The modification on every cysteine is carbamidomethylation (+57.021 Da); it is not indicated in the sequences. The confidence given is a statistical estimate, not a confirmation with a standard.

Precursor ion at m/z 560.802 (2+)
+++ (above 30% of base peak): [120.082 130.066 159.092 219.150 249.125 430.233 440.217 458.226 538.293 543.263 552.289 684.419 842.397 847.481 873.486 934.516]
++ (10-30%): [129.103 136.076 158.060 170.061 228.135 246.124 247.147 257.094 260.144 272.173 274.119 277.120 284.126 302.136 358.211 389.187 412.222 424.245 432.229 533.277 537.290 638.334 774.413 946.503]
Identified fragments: [(358.211, "y4"), (684.419, "y7"), (847.481, "y8"), (424.245, "y8^2"), (934.516, "y9"), (274.119, "b2"), (129.103, "y1-H2O"), (246.124, "a2"), (552.289, "prec-NH3^2"), (136.076, "immonium Y"), (159.092, "immonium W")]
Top hit: WSYGLRPGGK, strong, 90%
Modifications: none
Molecular formula: C52H77N15O13
Protein: Progonadoliberin-1 (GNRH1, P01148)
Position in protein: 26-35
Taxon: Homo sapiens
Residues the ladder does not order: G4-R6, P7-K10

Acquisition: Biological source: Homo sapiens. Spectra were acquired by HCD fragmentation.